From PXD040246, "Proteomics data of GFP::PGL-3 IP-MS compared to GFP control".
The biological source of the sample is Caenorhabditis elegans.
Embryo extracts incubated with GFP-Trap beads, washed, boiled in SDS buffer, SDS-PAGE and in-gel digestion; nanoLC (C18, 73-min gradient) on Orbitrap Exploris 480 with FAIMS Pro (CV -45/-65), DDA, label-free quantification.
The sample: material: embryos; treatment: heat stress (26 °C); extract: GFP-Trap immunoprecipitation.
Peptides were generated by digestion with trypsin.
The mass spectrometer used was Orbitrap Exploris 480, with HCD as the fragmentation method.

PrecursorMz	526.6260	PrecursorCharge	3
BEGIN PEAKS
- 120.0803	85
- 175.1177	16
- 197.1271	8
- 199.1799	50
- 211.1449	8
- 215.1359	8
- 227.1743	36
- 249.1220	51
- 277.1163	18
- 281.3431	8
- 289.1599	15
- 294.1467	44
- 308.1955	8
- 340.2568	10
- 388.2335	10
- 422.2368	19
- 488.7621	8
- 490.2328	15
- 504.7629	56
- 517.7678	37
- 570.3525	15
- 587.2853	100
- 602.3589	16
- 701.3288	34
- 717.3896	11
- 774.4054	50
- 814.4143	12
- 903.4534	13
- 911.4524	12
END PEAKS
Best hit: LLLTEPPLNPNSNR [0.99]
Chemical formula: C69H116N20O22 | Calculated monoisotopic mass: 1576.8573 Da | Protein: Actin-related protein 2 (arx-2, P53489) | Taxon: Caenorhabditis elegans
Fragment ions:
175.1177: y1
197.1271: LT-H2O internal
199.1799: a2
211.1449: PL internal
215.1359: LT internal
227.1743: b2
289.1599: y2
294.1467: y5²⁺
308.1955: PPL internal
340.2568: b3
422.2368: PPLN internal
490.2328: y4
504.7629: y9²⁺
570.3525: b5
587.2853: y5
701.3288: y6
814.4143: y7